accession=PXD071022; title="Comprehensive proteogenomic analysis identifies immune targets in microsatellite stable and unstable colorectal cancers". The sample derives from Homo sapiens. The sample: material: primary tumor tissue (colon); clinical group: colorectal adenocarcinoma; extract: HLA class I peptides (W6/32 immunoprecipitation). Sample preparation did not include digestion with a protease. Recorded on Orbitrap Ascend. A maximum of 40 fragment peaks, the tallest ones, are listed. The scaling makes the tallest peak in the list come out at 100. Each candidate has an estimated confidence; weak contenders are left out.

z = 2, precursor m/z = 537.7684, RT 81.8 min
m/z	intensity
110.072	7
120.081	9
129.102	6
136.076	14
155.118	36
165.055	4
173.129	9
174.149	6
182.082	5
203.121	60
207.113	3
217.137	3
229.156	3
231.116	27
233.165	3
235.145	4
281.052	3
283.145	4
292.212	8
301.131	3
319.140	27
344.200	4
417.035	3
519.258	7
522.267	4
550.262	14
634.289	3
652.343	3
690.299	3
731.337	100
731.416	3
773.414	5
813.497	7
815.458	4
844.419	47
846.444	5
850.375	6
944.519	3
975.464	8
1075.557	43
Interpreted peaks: 182.082 y(1) +Y, 319.140 y(2) +H, 519.258 y(4) +SL, 634.289 y(5) +D, 731.337 y(6) +P, 844.419 y(7) +L, 975.464 y(8) +M, 231.116 b(2) +VM, 344.200 b(3) +L, 301.131 y(2)-H2O, 203.121 a(2), 550.262 int(PDSLH), 110.072 H immonium, 136.076 Y immonium
Interpretation: VMLPDSLHY
Confidence in the match: 0.99
Calculated mass: 1073.5216 Da; Matched intensity: 63%; Bond coverage: 7 of 8; From protein: Integrin alpha-7 (ITGA7, Q13683); Protein positions: 759-767; Taxon: Homo sapiens; Measured neutral mass: 1073.522 Da